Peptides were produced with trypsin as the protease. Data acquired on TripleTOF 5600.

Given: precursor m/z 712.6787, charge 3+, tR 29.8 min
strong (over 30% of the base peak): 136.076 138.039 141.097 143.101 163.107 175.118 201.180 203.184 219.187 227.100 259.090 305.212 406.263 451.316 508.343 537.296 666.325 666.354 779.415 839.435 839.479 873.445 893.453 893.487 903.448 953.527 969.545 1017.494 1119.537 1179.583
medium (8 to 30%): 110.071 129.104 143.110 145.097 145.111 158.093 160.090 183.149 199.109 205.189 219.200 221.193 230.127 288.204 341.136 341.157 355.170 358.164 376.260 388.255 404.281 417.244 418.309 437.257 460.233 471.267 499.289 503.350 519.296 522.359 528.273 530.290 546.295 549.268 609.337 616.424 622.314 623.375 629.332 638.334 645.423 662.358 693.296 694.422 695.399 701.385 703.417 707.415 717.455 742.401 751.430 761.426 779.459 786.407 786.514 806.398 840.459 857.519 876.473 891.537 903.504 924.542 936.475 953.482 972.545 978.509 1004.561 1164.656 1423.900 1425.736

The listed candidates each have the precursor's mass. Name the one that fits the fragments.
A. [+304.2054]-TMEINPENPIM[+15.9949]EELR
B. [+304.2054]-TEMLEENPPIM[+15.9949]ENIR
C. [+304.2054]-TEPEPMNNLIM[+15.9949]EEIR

Answer A: [+304.2054]-TMEINPENPIM[+15.9949]EELR. How many b and y ions does each candidate match? 13 for A, 5 for B and 6 for C.

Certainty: firm, 99%
Fragment ions: 158.09 [y1-NH3]; 175.12 [y1]; 288.20 [y2]; 305.21 [tag ion]; 406.26 [b1]; 417.24 [y3]; 519.30 [b2-H2O]; 528.27 [y4-H2O]; 537.30 [b2]; 546.30 [y4]; 622.31 [y10^2+]; 666.35 [b3]; 751.43 [a4]; 761.43 [b4-H2O]; 779.42 [b4]; 806.40 [y6]; 893.49 [b5]; 903.45 [y7]; 1017.49 [y8]; 1425.74 [b10-H2O]